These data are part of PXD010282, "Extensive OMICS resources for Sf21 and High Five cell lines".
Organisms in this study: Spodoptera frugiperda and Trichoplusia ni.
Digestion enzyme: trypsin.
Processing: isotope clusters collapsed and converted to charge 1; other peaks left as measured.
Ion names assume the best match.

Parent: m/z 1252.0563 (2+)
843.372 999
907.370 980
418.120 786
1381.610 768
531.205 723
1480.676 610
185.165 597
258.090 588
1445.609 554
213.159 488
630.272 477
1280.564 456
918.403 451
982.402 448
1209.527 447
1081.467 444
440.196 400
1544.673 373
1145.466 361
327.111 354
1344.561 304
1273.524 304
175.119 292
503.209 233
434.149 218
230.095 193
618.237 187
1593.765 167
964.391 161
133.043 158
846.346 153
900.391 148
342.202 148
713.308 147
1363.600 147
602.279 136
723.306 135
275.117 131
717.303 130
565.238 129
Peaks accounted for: y7-H2O at 907.370; int. PC(+57.02)C(+57.02) at 418.120; y12-CH4SO at 1381.610; int. PC(+57.02)C(+57.02)I at 531.205; y13-CH4SO at 1480.676; a2 at 185.165; int. PC(+57.02) at 258.090; y12 at 1445.609; b2 at 213.159; int. PC(+57.02)C(+57.02)IV at 630.272; y11-CH4SO at 1280.564; y8-CH4SO at 918.403; y8 at 982.402; y10-CH4SO at 1209.527; y9-CH4SO at 1081.467; y13 at 1544.673; y9 at 1145.466; y11 at 1344.561; y10 at 1273.524; y1 at 175.119; int. C(+57.02)C(+57.02)I at 434.149; int. PC(+57.02)-CO at 230.095; y14-CH4SO at 1593.765; y8-H2O at 964.391; C(cam) immonium at 133.043; b7 at 846.346; y15-H2O++ at 900.391; b3 at 342.202; y6 at 723.306; y4 at 565.238
Assignment: LVESPC(+57.02)C(+57.02)IVTAQYGW(+15.99)SANM(+15.99)ER
Confidence: leaning
Measured neutral mass: 2502.098 Da